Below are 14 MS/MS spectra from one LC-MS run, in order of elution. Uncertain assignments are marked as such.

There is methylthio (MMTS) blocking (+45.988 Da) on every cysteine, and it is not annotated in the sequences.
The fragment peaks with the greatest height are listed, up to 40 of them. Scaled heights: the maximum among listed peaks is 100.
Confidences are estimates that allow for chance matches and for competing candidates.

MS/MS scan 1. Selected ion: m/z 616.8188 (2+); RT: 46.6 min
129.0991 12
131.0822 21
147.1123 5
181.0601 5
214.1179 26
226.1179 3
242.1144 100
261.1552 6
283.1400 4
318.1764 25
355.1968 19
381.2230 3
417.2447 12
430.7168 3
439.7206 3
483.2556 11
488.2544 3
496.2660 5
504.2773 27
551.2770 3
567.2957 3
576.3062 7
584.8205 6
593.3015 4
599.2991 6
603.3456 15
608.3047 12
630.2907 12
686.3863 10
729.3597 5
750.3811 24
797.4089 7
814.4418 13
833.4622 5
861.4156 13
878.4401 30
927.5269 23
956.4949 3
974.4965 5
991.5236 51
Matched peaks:
- y1, 147.1123
- a2, 214.1179
- b2, 242.1144
- y2, 261.1552
- y3, 318.1764
- b3, 355.1968
- y4, 417.2447
- y8-H2O 2+, 430.7168
- y8 2+, 439.7206
- b4, 483.2556
- internal LQM[+15.9949]V, 488.2544
- y9 2+, 496.2660
- y5, 504.2773
- precursor-CH4SO 2+, 584.8205
- y6, 603.3456
- precursor-NH3 2+, 608.3047
- b5, 630.2907
- y7-CH4SO, 686.3863
- b6, 729.3597
- y7, 750.3811
- y8-CH4SO, 814.4418
- y8-NH3, 861.4156
- y8, 878.4401
- y9-CH4SO, 927.5269
- y9-NH3, 974.4965
- y9, 991.5236
Call: [+26.0157]-SQLQM[+15.9949]VSVGNK
How sure: 0.75

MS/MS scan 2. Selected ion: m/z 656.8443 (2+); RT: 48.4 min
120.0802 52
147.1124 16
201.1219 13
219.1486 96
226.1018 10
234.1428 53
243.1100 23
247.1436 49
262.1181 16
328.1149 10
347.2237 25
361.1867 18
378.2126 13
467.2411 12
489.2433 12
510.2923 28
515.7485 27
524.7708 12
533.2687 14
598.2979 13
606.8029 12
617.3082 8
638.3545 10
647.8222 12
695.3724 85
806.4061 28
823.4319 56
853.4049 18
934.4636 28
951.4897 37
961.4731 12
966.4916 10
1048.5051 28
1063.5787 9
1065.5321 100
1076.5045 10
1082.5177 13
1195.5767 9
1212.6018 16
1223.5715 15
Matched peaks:
- imm. F, 120.0802
- y1, 147.1124
- internal LS, 201.1219
- a2, 219.1486
- y2, 234.1428
- internal NQ, 243.1100
- b2, 247.1436
- internal FN, 262.1181
- b3, 361.1867
- y8-H2O 2+, 467.2411
- b4, 489.2433
- y4, 510.2923
- y9 2+, 533.2687
- y10 2+, 606.8029
- b5, 617.3082
- y5, 638.3545
- precursor-NH3 2+, 647.8222
- y6, 695.3724
- y7-NH3, 806.4061
- y7, 823.4319
- y8-NH3, 934.4636
- y8, 951.4897
- y9-NH3, 1048.5051
- y9, 1065.5321
- y10-NH3, 1195.5767
- y10, 1212.6018
Call: VFNQQGQYLSK picked at isotope +1
How sure: 0.90
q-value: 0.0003

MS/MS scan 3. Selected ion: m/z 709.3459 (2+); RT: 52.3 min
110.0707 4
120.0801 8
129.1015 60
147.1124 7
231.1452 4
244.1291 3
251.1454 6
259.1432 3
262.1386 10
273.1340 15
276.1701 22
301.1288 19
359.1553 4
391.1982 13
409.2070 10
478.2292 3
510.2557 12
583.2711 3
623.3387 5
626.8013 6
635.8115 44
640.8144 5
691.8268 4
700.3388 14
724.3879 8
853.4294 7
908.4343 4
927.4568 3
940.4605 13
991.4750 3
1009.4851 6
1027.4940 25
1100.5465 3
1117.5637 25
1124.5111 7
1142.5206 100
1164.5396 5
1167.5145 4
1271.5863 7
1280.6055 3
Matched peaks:
- imm. F, 120.0801
- y1-H2O, 129.1015
- y1, 147.1124
- y2-H2O, 244.1291
- b2-NH3, 259.1432
- y2, 262.1386
- b2, 276.1701
- b3, 391.1982
- y3, 409.2070
- b4, 478.2292
- y4, 510.2557
- y5, 623.3387
- y11-H2O 2+, 626.8013
- y11 2+, 635.8115
- precursor-H2O 2+, 700.3388
- y7, 853.4294
- b8, 908.4343
- y8, 940.4605
- b9-H2O, 991.4750
- b9, 1009.4851
- y9, 1027.4940
- y10-H2O, 1124.5111
- y10, 1142.5206
- b11, 1271.5863
Call: FKDSSE[+14.0157]SLTFDK
How sure: 0.50

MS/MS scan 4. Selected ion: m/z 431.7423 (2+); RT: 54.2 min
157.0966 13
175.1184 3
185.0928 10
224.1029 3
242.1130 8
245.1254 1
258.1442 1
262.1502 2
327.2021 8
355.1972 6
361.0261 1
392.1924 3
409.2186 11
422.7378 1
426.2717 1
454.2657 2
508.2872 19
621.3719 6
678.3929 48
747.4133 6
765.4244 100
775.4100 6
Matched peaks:
- a2, 157.0966
- y1, 175.1184
- b2, 185.0928
- b3-H2O, 224.1029
- b3, 242.1130
- y2-NH3, 245.1254
- internal SGL, 258.1442
- y2, 262.1502
- a4, 327.2021
- b4, 355.1972
- y3-NH3, 392.1924
- y3, 409.2186
- precursor-H2O 2+, 422.7378
- a5, 426.2717
- b5, 454.2657
- y4, 508.2872
- y5, 621.3719
- y6, 678.3929
- y7-H2O, 747.4133
- y7, 765.4244
Call: PSGLVFSR
How sure: 0.99
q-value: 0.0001

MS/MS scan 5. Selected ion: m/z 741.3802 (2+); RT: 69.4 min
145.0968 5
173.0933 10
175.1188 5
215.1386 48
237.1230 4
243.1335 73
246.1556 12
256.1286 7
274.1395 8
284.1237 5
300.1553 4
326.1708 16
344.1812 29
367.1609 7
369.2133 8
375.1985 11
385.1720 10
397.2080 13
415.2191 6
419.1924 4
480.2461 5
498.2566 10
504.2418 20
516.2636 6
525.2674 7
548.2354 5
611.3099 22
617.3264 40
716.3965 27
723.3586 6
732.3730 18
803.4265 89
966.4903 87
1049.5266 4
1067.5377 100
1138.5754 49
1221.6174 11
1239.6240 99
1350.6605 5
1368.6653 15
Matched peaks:
- internal TA-CO, 145.0968
- internal TA, 173.0933
- y1, 175.1188
- a2, 215.1386
- b2, 243.1335
- internal TAT-H2O, 256.1286
- internal TAT, 274.1395
- b3-H2O, 326.1708
- b3, 344.1812
- y3, 375.1985
- b4-H2O, 397.2080
- b4, 415.2191
- b5-H2O, 498.2566
- y4, 504.2418
- b5, 516.2636
- y9-H2O 2+, 525.2674
- y11-H2O 2+, 611.3099
- y5, 617.3264
- y6, 716.3965
- precursor-H2O 2+, 732.3730
- y7, 803.4265
- y8, 966.4903
- y9-H2O, 1049.5266
- y9, 1067.5377
- y10, 1138.5754
- y11-H2O, 1221.6174
- y11, 1239.6240
- y12-H2O, 1350.6605
- y12, 1368.6653
Call: IETATYSVLEE[+14.0157]GR
How sure: 0.80
Other contenders: IETATYSVLEEGR[+14.0157] 0.05
These differ only in where the modification sits.

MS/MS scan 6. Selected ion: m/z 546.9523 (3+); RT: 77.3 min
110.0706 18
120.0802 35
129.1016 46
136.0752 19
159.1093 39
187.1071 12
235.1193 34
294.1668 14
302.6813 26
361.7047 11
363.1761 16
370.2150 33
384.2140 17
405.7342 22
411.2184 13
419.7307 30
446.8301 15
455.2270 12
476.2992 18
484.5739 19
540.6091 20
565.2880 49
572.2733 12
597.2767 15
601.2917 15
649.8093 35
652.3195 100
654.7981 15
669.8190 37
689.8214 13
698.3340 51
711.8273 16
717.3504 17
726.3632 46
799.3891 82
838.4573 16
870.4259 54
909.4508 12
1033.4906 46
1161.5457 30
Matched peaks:
- imm. H, 110.0706
- imm. F, 120.0802
- imm. Y, 136.0752
- internal PH, 235.1193
- b5-NH3 2+, 294.1668
- b5 2+, 302.6813
- internal PHQ, 363.1761
- b6 2+, 384.2140
- b7-NH3 2+, 411.2184
- b7 2+, 419.7307
- b4, 476.2992
- precursor-NH3 3+, 540.6091
- y4, 565.2880
- y9-H2O 2+, 572.2733
- internal PHQYA, 597.2767
- y10 2+, 649.8093
- y5, 652.3195
- y11-NH3 2+, 689.8214
- y11 2+, 698.3340
- y6, 799.3891
- b7, 838.4573
- y7, 870.4259
- y8, 1033.4906
- y9, 1161.5457
Call: KLPHQYAFSGWFR picked at isotope +2
How sure: 0.99
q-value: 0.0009

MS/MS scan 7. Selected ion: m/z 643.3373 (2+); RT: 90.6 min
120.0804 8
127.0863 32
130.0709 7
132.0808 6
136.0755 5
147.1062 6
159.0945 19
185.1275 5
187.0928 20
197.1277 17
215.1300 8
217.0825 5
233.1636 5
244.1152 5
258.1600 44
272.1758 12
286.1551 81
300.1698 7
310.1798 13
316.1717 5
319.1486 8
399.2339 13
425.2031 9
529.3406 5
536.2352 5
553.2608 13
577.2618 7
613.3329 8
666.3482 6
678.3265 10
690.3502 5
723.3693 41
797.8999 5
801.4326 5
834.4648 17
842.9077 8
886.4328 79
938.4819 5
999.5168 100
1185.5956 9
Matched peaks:
- imm. Y, 136.0755
- imm. W, 159.0945
- a2, 258.1600
- internal WL-CO, 272.1758
- b2, 286.1551
- internal WL, 300.1698
- y2, 310.1798
- y3, 425.2031
- y4-NH3, 536.2352
- y4, 553.2608
- y5, 666.3482
- y6, 723.3693
- y7, 886.4328
- y8, 999.5168
- y9, 1185.5956
Call: VWLYGIQDYK picked at isotope +1
How sure: 0.99
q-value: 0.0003

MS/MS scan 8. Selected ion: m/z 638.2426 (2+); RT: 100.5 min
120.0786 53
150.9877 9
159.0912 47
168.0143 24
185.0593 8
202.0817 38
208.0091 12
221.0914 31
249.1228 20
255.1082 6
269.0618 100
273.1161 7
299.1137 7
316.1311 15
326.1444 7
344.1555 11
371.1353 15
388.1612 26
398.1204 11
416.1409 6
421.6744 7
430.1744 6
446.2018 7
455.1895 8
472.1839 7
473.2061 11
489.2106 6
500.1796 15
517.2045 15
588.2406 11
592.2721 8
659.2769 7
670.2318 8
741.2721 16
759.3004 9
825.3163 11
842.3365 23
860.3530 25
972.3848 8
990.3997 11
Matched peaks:
- imm. F, 120.0786
- imm. W, 159.0912
- y1, 168.0143
- b2, 202.0817
- internal TF, 249.1228
- y2, 269.0618
- internal WE, 316.1311
- internal AGNT, 344.1555
- b3-NH3, 371.1353
- b3, 388.1612
- y3-H2O, 398.1204
- internal NWE, 430.1744
- a4, 489.2106
- b4-NH3, 500.1796
- b4, 517.2045
- b5, 588.2406
- y6-H2O, 670.2318
- y7-H2O, 741.2721
- b7, 759.3004
- b8-H2O, 842.3365
- b8, 860.3530
- b9-NH3, 990.3997
Call: SNWEAGNTFTC
How sure: 0.99
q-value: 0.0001 | Peptide ends: one end was not made by the enzyme

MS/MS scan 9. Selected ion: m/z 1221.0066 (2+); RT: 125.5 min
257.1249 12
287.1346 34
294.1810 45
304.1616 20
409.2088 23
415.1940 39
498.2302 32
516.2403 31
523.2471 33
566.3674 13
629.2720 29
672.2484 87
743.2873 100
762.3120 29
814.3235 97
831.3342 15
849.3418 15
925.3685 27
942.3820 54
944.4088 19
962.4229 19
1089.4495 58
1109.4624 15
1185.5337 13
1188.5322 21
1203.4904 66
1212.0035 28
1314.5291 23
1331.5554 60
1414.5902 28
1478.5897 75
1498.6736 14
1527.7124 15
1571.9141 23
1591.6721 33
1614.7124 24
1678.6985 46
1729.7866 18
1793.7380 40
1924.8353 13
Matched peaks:
- internal QQ, 257.1249
- b3, 287.1346
- y2, 294.1810
- y3, 409.2088
- b4, 415.1940
- b5-H2O, 498.2302
- b5, 516.2403
- y4, 523.2471
- b6-H2O, 629.2720
- y5, 672.2484
- y6, 743.2873
- b7, 762.3120
- y7, 814.3235
- b8-H2O, 831.3342
- b8, 849.3418
- y8, 942.3820
- b9-H2O, 944.4088
- b9, 962.4229
- y9, 1089.4495
- b10, 1109.4624
- y10, 1203.4904
- precursor-NH3 2+, 1212.0035
- y11-NH3, 1314.5291
- y11, 1331.5554
- y12-CH4SO, 1414.5902
- y12, 1478.5897
- y13, 1591.6721
- y14-CH4SO, 1614.7124
- y14, 1678.6985
- y15, 1793.7380
Call: TGQQTMDSLM[+15.9949]QNFQAACNDFK picked at isotope +1
How sure: 0.99
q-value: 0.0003

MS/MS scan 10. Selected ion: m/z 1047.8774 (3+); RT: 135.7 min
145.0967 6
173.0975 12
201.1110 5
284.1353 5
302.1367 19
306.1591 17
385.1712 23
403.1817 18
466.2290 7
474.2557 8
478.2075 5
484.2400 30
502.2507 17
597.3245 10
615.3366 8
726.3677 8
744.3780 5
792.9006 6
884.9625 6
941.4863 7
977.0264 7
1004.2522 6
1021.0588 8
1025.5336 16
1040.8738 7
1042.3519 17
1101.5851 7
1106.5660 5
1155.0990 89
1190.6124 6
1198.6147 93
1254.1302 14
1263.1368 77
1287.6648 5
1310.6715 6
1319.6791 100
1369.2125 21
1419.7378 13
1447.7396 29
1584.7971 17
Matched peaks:
- a2, 145.0967
- b3, 302.1367
- y2, 306.1591
- b4-H2O, 385.1712
- b4, 403.1817
- a5, 474.2557
- y4, 478.2075
- b5-H2O, 484.2400
- b5, 502.2507
- b6-H2O, 597.3245
- b6, 615.3366
- b7-H2O, 726.3677
- b7, 744.3780
- y14 2+, 792.9006
- y16 2+, 884.9625
- y18 2+, 977.0264
- y22-NH3 2+, 1190.6124
- y13, 1447.7396
- y14, 1584.7971
Call: TAETVLESPM[+15.9949]LALAIHPLNSQVFAIGDMR picked at isotope +1
How sure: 0.80
Other contenders: TAETVLESP[+15.9949]MLALAIHPLNSQVFAIGDMR picked at isotope +1 0.05
These differ only in where the modification sits.

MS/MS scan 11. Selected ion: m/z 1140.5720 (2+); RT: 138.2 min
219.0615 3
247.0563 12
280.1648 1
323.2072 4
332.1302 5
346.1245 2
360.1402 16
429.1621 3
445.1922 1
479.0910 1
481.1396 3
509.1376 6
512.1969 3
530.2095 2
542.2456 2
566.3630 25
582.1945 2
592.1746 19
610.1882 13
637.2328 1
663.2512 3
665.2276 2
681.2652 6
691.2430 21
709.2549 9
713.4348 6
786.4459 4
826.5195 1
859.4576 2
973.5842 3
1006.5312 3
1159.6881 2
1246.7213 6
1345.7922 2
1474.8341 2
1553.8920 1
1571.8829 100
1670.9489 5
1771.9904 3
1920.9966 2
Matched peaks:
- a2, 219.0615
- b2, 247.0563
- internal PPK, 323.2072
- b3, 360.1402
- a4, 481.1396
- b4, 509.1376
- y5, 566.3630
- a5, 582.1945
- b5-H2O, 592.1746
- b5, 610.1882
- b6-H2O, 691.2430
- b6, 709.2549
- y6, 713.4348
- y14 2+, 786.4459
- y7, 826.5195
- y8, 973.5842
- y10, 1159.6881
- y11, 1246.7213
- y12, 1345.7922
- y13, 1474.8341
- y14, 1571.8829
- y15, 1670.9489
- y16, 1771.9904
- y17, 1920.9966
Call: PCICTVPEVSSVFIFPPKPK
How sure: 0.99
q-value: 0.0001

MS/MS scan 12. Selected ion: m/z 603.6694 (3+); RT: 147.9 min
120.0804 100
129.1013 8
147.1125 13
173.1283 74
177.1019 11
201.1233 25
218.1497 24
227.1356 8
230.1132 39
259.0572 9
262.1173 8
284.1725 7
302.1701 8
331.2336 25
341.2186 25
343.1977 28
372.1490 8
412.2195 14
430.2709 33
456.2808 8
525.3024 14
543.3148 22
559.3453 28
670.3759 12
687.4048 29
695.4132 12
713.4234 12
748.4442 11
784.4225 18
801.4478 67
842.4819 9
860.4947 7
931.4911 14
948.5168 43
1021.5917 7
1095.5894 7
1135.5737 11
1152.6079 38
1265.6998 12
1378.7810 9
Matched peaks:
- imm. F, 120.0804
- y1-H2O, 129.1013
- y1, 147.1125
- a2, 173.1283
- b2, 201.1233
- y2, 218.1497
- internal TQ, 230.1132
- internal FN, 262.1173
- b3, 302.1701
- y3, 331.2336
- internal ITQ, 343.1977
- internal NQE, 372.1490
- b4-H2O, 412.2195
- internal ITQL, 456.2808
- b5-H2O, 525.3024
- b5, 543.3148
- y5, 559.3453
- y6-NH3, 670.3759
- y6, 687.4048
- b7-H2O, 695.4132
- b7, 713.4234
- y7-NH3, 784.4225
- y7, 801.4478
- b8-H2O, 842.4819
- b8, 860.4947
- y8-NH3, 931.4911
- y8, 948.5168
- y9, 1095.5894
- y10-NH3, 1135.5737
- y10, 1152.6079
- y11, 1265.6998
- y12, 1378.7810
Call: SITQLLGFFNQEVLAK picked at isotope +1
How sure: 0.99
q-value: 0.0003

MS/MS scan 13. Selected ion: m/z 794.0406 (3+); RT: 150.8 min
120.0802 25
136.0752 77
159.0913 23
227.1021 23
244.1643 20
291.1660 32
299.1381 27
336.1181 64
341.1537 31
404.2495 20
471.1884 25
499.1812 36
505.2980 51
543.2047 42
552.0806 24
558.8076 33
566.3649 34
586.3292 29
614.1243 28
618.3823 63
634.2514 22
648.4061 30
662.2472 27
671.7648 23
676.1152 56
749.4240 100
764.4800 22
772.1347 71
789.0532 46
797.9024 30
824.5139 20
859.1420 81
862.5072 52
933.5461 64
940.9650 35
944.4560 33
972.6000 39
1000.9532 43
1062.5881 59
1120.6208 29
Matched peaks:
- imm. Y, 136.0752
- y3, 291.1660
- b3, 336.1181
- y4, 404.2495
- a4, 471.1884
- b4, 499.1812
- y5, 505.2980
- internal PNESD, 543.2047
- y6, 618.3823
- a5, 634.2514
- b5, 662.2472
- y7, 749.4240
- y8, 862.5072
- y9, 933.5461
- y17 2+, 940.9650
- y10, 1062.5881
Call: GDYYYPNESDIEAIMLTLSGK picked at isotope +1
How sure: 0.99
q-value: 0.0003

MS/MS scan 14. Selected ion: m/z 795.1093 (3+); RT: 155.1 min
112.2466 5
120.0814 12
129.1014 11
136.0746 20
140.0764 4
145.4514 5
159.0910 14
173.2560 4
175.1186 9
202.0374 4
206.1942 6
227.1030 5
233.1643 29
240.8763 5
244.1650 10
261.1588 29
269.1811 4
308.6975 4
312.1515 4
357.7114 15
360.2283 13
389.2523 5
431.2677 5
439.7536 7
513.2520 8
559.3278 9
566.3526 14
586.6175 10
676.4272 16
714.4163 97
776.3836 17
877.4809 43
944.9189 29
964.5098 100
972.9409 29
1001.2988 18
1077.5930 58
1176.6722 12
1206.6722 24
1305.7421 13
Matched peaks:
- imm. F, 120.0814
- imm. Y, 136.0746
- y1, 175.1186
- a2, 233.1643
- b2, 261.1588
- y6 2+, 357.7114
- b3, 360.2283
- y3, 389.2523
- b4, 431.2677
- b5, 559.3278
- y6, 714.4163
- y7, 877.4809
- y8, 964.5098
- y9, 1077.5930
- y10, 1176.6722
- b12, 1206.6722
- b13, 1305.7421
Call: FIVAQFITGTAGVISYPLDTIR picked at isotope +1
How sure: 0.99
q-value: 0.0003

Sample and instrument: enzyme=trypsin. The experiment used LTQ Orbitrap Elite as its mass spectrometer.